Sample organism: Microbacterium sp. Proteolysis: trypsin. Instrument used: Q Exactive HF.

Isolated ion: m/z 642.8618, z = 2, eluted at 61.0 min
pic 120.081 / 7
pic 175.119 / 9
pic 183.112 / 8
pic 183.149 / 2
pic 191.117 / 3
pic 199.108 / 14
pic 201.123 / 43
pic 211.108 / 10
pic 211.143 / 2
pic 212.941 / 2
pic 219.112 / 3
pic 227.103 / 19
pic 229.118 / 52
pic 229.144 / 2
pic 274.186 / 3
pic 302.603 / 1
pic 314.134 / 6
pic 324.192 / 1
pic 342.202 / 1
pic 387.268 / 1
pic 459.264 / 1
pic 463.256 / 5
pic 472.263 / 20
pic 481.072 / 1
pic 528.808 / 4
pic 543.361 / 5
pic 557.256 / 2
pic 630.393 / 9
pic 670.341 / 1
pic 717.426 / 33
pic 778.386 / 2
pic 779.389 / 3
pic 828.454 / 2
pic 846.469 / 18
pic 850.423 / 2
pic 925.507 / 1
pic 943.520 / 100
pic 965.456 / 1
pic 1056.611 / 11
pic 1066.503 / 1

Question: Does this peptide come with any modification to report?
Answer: The answer is no.

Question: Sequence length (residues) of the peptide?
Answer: A total of 12 residues.

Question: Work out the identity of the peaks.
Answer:
m/z 175.119: y1
m/z 183.149: int. LP-CO
m/z 199.108: int. PE-CO
m/z 201.123: a2
m/z 211.108: b2-H2O
m/z 211.143: int. LP
m/z 227.103: int. PE
m/z 229.118: b2
m/z 274.186: y2
m/z 314.134: int. PES
m/z 324.192: b3-H2O
m/z 342.202: b3
m/z 387.268: y3
m/z 463.256: y9-H2O 2+
m/z 472.263: y9 2+
m/z 528.808: y10 2+
m/z 543.361: y5
m/z 557.256: int. PESSGV
m/z 630.393: y6
m/z 717.426: y7
m/z 828.454: y8-H2O
m/z 846.469: y8
m/z 925.507: y9-H2O
m/z 943.520: y9
m/z 1056.611: y10

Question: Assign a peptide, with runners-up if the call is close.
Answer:
1. EVLPESSGVIVR, 99%

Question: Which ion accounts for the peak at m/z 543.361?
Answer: m/z 543.361 is due to y5, that is, the last 5 residues (GVIVR), charge 1+.

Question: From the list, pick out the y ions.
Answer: y1, y2, y3, y5, y6, y7, y8, y9 and y10.